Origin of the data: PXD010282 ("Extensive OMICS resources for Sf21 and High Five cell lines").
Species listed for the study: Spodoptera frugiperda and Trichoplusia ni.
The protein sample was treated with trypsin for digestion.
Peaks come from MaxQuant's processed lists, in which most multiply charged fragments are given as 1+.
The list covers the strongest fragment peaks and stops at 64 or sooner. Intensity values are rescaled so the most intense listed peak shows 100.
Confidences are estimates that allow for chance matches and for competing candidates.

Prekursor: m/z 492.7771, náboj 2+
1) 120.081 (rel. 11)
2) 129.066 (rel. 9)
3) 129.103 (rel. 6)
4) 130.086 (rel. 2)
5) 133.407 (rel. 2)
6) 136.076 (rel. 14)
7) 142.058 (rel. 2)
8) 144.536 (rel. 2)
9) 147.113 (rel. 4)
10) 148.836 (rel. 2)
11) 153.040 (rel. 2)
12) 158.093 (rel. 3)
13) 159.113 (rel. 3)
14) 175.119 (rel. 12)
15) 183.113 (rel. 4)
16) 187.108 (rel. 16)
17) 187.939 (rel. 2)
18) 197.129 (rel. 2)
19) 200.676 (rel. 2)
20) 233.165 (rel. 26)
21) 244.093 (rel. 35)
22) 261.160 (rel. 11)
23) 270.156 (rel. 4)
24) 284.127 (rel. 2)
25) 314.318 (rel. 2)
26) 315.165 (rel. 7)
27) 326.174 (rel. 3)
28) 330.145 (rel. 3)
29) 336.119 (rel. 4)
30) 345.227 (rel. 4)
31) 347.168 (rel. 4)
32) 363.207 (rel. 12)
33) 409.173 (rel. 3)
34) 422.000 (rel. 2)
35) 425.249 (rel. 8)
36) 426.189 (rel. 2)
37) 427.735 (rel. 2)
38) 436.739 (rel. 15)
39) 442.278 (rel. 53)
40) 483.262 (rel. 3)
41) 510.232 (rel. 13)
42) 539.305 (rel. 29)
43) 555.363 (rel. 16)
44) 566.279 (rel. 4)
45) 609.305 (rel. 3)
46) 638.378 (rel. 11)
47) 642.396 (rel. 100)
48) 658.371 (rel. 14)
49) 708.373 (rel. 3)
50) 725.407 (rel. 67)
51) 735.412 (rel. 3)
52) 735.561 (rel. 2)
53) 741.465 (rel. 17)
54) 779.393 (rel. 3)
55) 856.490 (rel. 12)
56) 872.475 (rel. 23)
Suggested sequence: GADVSLPAVR 0.99
Share of listed intensity explained: 46%
Source protein: Protein RIC1 homolog (LOC113503345, A0A7E5WK07)
Organism: Trichoplusia ni
Interpreted peaks:
175.119  y1
345.227  y3
442.278  y4
555.363  y5
642.396  y6
741.465  y7
856.490  y8
129.066  b2
244.093  b3
158.093  y1-NH3
425.249  y4-NH3
159.113  int. VS-CO
187.108  int. VS